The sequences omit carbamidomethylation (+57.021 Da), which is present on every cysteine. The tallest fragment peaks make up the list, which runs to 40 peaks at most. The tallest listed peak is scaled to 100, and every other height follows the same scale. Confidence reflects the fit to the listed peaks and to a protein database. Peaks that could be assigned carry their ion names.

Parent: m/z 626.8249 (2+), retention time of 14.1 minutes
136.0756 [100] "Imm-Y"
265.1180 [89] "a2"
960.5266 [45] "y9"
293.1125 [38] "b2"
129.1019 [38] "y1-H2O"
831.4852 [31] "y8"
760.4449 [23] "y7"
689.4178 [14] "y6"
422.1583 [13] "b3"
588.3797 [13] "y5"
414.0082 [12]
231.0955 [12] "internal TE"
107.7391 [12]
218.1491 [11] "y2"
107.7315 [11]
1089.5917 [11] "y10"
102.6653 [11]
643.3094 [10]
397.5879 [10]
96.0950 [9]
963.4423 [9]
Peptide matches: {"YEEAATELKAK": "99%"}
Formula: C55H89N13O20 | Monoisotopic mass: 1251.6347 Da | Matched intensity: 84% | Cleavages seen: 7 of 10 | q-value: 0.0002 | Source protein: Protein disulfide-isomerase (ASPBRDRAFT_191653, A0A1L9UUR7) | Residues: 64-74 | Species: Aspergillus brasiliensis | Observed mass: 1251.635 Da | Order not shown by the fragments: E7-K9, A10-K11

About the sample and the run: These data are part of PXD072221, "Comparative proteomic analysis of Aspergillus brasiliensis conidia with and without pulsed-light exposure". Sample source (organism): Aspergillus brasiliensis CBS 101740. Recorded for this sample: strain: CBS 101740; material: conidia; treatment: pulsed light; dose: 1.24 J/cm2. The proteins were cleaved with trypsin. Spectra were acquired on Q Exactive HF.